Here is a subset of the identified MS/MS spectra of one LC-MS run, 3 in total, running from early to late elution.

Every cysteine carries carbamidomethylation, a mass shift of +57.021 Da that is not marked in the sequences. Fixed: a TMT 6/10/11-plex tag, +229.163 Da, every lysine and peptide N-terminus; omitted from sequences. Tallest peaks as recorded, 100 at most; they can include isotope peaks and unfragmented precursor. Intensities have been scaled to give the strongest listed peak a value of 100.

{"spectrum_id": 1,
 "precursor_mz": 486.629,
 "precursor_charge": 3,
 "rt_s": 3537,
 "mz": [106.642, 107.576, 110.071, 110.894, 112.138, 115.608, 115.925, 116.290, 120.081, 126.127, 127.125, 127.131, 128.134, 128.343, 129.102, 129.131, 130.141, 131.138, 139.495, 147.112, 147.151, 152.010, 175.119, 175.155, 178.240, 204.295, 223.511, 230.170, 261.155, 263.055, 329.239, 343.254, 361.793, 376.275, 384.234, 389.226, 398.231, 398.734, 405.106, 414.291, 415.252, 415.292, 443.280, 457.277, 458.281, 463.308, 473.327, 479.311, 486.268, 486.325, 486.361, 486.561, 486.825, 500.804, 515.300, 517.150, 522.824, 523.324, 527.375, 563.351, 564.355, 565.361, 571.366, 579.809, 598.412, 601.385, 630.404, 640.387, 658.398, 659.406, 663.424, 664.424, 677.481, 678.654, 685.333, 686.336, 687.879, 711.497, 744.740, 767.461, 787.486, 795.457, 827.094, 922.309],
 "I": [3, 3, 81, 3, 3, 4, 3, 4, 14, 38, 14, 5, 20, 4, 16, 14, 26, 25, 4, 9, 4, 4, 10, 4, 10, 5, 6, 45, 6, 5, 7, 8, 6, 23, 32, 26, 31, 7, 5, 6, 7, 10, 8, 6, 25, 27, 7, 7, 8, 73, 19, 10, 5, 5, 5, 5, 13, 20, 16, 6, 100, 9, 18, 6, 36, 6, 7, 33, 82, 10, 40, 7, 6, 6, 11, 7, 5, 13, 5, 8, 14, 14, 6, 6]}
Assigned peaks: 376.275 is y1 +K; 463.308 is y2 +S; 564.355 is y3 +T; 663.424 is y4 +V; 500.804 is y7 2+ +LSH; 343.254 is b1 +I; 458.281 is b2 +D; 571.366 is b3 +L; 658.398 is b4 +S; 795.457 is b5 +H; 398.231 is b5 2+; 640.387 is b4-H2O; 389.226 is b5-H2O 2+; 630.404 is a4; 767.461 is a5; 110.071 is immonium H; 230.170 is whole tag; 126.127 is reporter; 127.125 is reporter; 127.131 is reporter; 128.134 is reporter; 129.131 is reporter; 130.141 is reporter; 131.138 is reporter; 398.734 is b5 2+ M+1; 565.361 is y3 M+1; 659.406 is b4 M+1; 664.424 is y4 M+1
Call: IDLSHVTSK
Assignment confidence: 99%
PTMs: only the fixed ones
Formula: C59[13C]8H114N14[15N]2O19
Share of listed intensity explained: 58%

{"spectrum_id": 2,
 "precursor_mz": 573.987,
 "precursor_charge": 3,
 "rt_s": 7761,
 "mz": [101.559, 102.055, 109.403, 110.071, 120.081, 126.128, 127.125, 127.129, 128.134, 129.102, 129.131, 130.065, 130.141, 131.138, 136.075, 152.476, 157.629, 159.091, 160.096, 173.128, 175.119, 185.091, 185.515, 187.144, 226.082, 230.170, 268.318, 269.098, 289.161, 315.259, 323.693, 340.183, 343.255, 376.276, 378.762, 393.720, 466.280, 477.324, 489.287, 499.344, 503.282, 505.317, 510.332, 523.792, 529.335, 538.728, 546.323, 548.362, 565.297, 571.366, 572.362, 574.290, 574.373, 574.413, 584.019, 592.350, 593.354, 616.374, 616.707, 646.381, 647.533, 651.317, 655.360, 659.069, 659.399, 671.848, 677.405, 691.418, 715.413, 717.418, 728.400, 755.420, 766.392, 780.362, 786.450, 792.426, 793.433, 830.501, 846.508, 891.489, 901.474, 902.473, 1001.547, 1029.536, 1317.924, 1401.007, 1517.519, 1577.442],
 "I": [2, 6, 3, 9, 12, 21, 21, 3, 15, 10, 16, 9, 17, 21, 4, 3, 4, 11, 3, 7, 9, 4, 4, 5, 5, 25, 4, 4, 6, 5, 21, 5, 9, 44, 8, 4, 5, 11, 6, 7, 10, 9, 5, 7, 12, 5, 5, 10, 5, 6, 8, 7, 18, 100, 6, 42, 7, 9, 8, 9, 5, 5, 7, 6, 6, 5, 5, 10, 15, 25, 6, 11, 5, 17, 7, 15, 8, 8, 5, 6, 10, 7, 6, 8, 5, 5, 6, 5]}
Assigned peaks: 376.276 is y1 +K; 505.317 is y2 +E; 592.350 is y3 +S; 691.418 is y4 +V; 343.255 is b1 +L; 529.335 is b2 +W; 715.413 is b3 +W; 786.450 is b4 +A; 901.474 is b5 +D; 1029.536 is b6 +Q; 315.259 is a1; 1001.547 is a6; 102.055 is immonium E; 159.091 is immonium W; 230.170 is whole tag; 126.128 is reporter; 127.125 is reporter; 127.129 is reporter; 128.134 is reporter; 129.131 is reporter; 130.141 is reporter; 131.138 is reporter; 160.096 is immonium W M+1; 593.354 is y3 M+1; 902.473 is b5 M+1
Call: LWWADQVSEK
Assignment confidence: 99%
PTMs: only the fixed ones
Formula: C75[13C]8H124N16[15N]2O21
Share of listed intensity explained: 39%

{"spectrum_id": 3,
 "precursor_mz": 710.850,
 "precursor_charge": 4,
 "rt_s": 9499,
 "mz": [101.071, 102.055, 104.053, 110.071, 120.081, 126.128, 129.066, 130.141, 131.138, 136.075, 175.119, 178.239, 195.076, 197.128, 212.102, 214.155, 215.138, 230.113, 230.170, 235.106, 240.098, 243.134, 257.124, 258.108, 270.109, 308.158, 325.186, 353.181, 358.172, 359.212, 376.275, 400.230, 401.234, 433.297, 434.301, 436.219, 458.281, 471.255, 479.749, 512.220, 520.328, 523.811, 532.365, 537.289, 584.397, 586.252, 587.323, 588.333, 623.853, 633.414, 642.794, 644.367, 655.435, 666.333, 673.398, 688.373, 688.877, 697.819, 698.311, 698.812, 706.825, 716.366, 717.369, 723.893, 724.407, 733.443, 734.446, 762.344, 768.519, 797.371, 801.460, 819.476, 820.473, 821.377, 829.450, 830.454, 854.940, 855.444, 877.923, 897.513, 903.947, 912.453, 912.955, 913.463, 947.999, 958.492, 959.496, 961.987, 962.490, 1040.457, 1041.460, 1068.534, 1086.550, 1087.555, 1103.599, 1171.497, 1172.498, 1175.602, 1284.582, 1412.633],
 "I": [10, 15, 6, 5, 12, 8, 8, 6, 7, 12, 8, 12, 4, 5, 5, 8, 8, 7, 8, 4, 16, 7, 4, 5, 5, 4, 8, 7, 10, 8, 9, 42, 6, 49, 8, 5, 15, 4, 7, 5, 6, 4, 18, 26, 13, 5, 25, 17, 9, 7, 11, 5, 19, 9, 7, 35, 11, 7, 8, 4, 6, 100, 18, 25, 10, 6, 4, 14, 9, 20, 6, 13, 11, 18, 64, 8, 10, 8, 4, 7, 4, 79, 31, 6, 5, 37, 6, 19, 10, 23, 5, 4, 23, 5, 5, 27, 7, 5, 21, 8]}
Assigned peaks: 175.119 is y1 +R; 400.230 is y3 +PQ; 537.289 is y4 +H; 666.333 is y5 +E; 797.371 is y6 +M; 1040.457 is y8 +QD; 1171.497 is y9 +M; 586.252 is y9 2+; 1284.582 is y10 +L; 642.794 is y10 2+; 1412.633 is y11 +Q; 706.825 is y11 2+; 821.377 is y13 2+ +TQ; 877.923 is y14 2+ +L; 359.212 is b1 +E; 458.281 is b2 +V; 587.323 is b3 +E; 716.366 is b4 +E; 829.450 is b5 +L; 958.492 is b6 +E; 1086.550 is b7 +Q; 512.220 is y8-NH3 2+; 697.819 is y11-H2O 2+; 698.311 is y11-NH3 2+; 762.344 is y12-NH3 2+; 1068.534 is b7-H2O; 688.373 is a4; 801.460 is a5; 197.128 is internal LT-H2O; 212.102 is internal TQ-H2O; 215.138 is internal LT; 230.113 is internal TQ; 240.098 is internal EQ-H2O; 243.134 is internal EL; 257.124 is internal QQ; 258.108 is internal EQ; 358.172 is internal TQQ; 471.255 is internal QLTQ; 101.071 is immonium Q; 102.055 is immonium E; 104.053 is immonium M; 110.071 is immonium H; 230.170 is whole tag; 126.128 is reporter; 130.141 is reporter; 131.138 is reporter; 401.234 is y3 M+1; 698.812 is y11-NH3 2+ M+1; 717.369 is b4 M+1; 830.454 is b5 M+1; 959.496 is b6 M+1; 1041.460 is y8 M+1; 1087.555 is b7 M+1; 1172.498 is y9 M+1
Call: EVEELEQLTQQLMQDMEHPQR
Assignment confidence: 99%
PTMs: only the fixed ones
Formula: C116[13C]4H195N32[15N]O42S2
Share of listed intensity explained: 59%

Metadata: Source organism: Felis catus. enzyme=trypsin. Analysis was carried out on Orbitrap Fusion Lumos.